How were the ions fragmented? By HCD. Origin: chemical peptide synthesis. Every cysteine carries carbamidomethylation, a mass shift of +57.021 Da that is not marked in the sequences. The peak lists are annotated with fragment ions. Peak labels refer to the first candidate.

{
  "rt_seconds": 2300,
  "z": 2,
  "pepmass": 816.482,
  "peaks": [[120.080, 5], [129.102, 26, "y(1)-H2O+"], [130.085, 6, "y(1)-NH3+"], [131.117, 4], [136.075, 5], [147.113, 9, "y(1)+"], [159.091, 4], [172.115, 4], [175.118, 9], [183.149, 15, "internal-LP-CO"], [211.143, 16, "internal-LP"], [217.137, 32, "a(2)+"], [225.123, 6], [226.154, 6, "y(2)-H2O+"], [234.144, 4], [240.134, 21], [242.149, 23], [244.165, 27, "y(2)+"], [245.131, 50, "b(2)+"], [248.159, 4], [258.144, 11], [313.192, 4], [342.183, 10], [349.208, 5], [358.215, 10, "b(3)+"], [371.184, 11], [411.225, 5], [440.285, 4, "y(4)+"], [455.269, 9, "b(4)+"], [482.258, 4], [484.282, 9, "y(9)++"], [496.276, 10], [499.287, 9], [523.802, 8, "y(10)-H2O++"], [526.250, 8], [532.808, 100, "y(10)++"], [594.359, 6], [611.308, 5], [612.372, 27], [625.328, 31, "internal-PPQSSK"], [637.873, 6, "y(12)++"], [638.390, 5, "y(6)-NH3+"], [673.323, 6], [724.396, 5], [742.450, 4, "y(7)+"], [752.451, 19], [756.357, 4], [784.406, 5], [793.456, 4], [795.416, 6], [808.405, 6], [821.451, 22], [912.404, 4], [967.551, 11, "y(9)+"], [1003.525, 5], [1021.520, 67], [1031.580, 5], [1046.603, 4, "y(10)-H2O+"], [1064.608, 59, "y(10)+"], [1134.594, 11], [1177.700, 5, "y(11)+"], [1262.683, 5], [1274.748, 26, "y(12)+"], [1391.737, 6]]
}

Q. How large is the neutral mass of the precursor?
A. Evaluating 2 × (m/z − 1.00728) gives 1630.949 Da.

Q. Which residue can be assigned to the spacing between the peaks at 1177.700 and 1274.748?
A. The spacing comes out at 97.048. That corresponds to proline (P), residue mass 97.053.

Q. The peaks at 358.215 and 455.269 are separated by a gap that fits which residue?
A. The gap equals 97.054 and corresponds to proline (P), which has a residue mass of 97.053.

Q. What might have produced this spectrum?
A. MLLPLPPQSSKPVPK, probability 99%

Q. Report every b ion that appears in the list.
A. b2, b3 and b4.

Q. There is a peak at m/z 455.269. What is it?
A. The ion at m/z 455.269 is b(4)+, corresponding to the first 4 residues (MLLP), charge 1+.

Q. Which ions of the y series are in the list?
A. y1, y2, y4, y7, y9, y10, y11 and y12.

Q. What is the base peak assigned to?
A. The ion y(10)++ gives the peak at m/z 532.808; it corresponds to the last 10 residues (PPQSSKPVPK), charge 2+.